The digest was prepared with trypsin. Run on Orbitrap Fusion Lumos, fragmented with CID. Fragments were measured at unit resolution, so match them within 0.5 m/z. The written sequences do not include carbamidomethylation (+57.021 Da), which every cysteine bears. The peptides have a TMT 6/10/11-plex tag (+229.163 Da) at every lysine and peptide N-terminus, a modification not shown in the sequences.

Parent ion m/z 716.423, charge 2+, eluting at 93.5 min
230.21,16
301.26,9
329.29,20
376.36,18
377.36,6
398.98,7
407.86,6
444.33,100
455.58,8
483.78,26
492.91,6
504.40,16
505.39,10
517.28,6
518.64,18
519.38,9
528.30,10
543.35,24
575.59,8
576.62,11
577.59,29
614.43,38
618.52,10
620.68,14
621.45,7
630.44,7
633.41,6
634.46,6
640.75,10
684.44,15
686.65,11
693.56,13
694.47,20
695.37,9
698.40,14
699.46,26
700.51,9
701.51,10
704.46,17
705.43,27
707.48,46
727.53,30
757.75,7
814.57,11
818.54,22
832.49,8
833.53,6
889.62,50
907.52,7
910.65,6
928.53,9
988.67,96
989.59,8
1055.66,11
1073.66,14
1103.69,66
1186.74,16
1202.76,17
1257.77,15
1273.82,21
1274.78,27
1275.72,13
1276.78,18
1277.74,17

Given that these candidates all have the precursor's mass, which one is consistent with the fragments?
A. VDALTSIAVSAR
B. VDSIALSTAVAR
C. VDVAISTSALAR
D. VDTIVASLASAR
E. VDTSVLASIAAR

C

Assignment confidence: 0.99
Ions assigned: 301.26 -> a1, 329.29 -> b1, 444.33 -> b2, 517.28 -> y5, 543.35 -> b3, 614.43 -> b4, 618.52 -> y6, 699.46 -> a5, 705.43 -> y7, 707.48 -> precursor-H2O++, 727.53 -> b5, 814.57 -> b6, 818.54 -> y8, 889.62 -> y9, 988.67 -> y10, 989.59 -> y10 isotope, 1055.66 -> b9-H2O, 1073.66 -> b9, 1103.69 -> y11, 1186.74 -> b10, 1257.77 -> b11